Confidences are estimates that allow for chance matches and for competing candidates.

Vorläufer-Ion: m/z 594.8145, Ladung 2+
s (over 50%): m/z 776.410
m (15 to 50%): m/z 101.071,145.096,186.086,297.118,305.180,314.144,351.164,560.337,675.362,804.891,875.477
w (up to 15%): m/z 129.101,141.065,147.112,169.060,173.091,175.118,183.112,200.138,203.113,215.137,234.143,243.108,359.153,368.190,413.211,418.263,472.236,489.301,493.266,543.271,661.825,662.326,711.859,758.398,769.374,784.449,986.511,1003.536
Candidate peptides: {"ANQVTDAALASK": "99%"}
Modified residues: none
Elemental formula: C49H85N15O19
Calculated mass: 1187.6146 Da
Precursor error: -0.1 ppm
Intensity explained: 71%
Backbone bonds with an ion: 10 of 11
Protein's organism: Vibrio cholerae
Precursor neutral mass: 1187.614 Da
Cleavage: one end was not made by the enzyme
What each peak is: 147.112: y1; 234.143: y2; 305.180: y3; 418.263: y4; 489.301: y5; 560.337: y6; 675.362: y7; 776.410: y8; 875.477: y9; 1003.536: y10; 186.086: b2; 314.144: b3; 413.211: b4; 129.101: y1-H2O; 758.398: y8-H2O; 986.511: y10-NH3; 493.266: y10-H2O++; 169.060: b2-NH3; 297.118: b3-NH3; 243.108: internal NQ; 359.153: internal TDAA; 101.071: imm. Q

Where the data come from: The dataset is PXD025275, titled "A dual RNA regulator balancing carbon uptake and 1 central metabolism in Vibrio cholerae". The sample was prepared from Vibrio cholerae O1 biovar El Tor str. N16961. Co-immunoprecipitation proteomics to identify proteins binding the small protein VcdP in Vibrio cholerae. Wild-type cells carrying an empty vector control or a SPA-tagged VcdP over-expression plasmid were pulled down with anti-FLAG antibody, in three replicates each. The sample: material: cell lysate immunoprecipitate; genotype: wild type with SPA-tagged vcdP over-expression plasmid; treatment: anti-FLAG pull-down; medium: LB; time: mid-log phase. Digest: trypsin. Which instrument and fragmentation? Q Exactive Plus and HCD.